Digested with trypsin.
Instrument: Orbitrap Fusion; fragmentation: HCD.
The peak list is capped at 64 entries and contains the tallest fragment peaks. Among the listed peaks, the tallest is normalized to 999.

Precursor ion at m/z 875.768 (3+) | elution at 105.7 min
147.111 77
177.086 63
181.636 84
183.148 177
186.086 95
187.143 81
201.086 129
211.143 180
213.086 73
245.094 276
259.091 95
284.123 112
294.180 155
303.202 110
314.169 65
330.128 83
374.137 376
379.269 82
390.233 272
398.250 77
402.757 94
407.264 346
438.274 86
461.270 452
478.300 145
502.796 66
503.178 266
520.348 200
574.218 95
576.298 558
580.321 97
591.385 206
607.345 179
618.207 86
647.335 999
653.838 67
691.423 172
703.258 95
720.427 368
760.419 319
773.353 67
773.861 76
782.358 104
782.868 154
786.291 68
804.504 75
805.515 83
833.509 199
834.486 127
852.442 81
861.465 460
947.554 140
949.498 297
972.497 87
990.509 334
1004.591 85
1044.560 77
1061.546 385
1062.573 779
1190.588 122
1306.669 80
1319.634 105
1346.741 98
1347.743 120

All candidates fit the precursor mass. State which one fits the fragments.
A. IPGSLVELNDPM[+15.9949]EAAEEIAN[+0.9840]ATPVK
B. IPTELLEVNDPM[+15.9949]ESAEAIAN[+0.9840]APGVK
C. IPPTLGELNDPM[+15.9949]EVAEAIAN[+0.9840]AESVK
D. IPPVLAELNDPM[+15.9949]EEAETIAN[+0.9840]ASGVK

IPPVLAELNDPM[+15.9949]EEAETIAN[+0.9840]ASGVK (D). b and y ions matched in the spectrum: 2 for A, 3 for B, 2 for C and 22 for D.

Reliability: almost certain
Annotated peaks:
- y1 +K, 147.111
- y3 +GV, 303.202
- y4 +S, 390.233
- y5 +A, 461.270
- y6 +N[+0.9840], 576.298
- y7 +A, 647.335
- y8 +I, 760.419
- y9 +T, 861.465
- y10 +E, 990.509
- y11 +A, 1061.546
- y12 +E, 1190.588
- y13 +E, 1319.634
- y15++ +PM[+15.9949], 782.358
- b2 +IP, 211.143
- b4 +PV, 407.264
- b5 +L, 520.348
- b6 +A, 591.385
- b7 +E, 720.427
- b8 +L, 833.509
- b9 +N, 947.554
- b10 +D, 1062.573
- b12 +PM[+15.9949], 1306.669
- y10-H2O, 972.497
- y15-H2O++, 773.353
- b10-H2O, 1044.560
- a2, 183.148
- a4, 379.269
- a8, 805.515
- int. AE, 201.086
- int. DP, 213.086
- int. PM[+15.9949], 245.094
- int. EE, 259.091
- int. PPV, 294.180
- int. LAE, 314.169
- int. EEA, 330.128
- int. PM[+15.9949]E, 374.137
- int. PPVLA, 478.300
- int. PM[+15.9949]EE, 503.178
- int. PM[+15.9949]EEA, 574.218
- int. PPVLAE, 607.345
- int. PM[+15.9949]EEAE, 703.258
- y15-H2O++ iso1, 773.861